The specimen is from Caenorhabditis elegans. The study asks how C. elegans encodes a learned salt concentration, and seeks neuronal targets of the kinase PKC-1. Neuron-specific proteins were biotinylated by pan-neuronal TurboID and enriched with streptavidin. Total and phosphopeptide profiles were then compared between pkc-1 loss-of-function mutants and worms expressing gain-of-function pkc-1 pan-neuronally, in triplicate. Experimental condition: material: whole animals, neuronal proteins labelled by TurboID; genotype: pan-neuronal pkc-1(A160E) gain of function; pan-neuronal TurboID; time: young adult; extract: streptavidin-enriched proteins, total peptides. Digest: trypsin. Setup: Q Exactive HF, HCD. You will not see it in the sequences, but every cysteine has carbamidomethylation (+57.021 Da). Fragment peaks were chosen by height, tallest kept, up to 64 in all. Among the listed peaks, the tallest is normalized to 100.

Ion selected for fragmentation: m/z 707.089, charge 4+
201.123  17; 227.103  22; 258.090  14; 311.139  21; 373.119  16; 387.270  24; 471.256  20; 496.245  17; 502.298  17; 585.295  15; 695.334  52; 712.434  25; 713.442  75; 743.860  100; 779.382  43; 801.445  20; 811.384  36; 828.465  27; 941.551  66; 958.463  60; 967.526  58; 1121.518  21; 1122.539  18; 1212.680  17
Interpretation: KIDNNPEFYFAPCDFTNHIDIVR - confident, 99%
PTMs: only the fixed ones
Chemical formula: C128H185N33O38S
Share of listed intensity explained: 67%
Cleavages seen: 11 of 22
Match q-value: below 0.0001
Protein: Acetyl-CoA hydrolase (CELE_ZK1320.9, Q09657)
Position in protein: 315-337
Taxon: Caenorhabditis elegans
Observed mass: 2824.327 Da
Order not fixed by the main ion series: K1-N4, P6-E7, C13-F15, T16-I19, I21-R23
Ions assigned: y3 at 387.270; y4 at 502.298; y8 at 967.526; y11++ at 695.334; y12++ at 743.860; y12+++ at 496.245; y13++ at 779.382; b4 at 471.256; b5 at 585.295; b7 at 811.384; b8 at 958.463; b9 at 1121.518; int PE at 227.103; int PC at 258.090; int FY at 311.139; int PCD at 373.119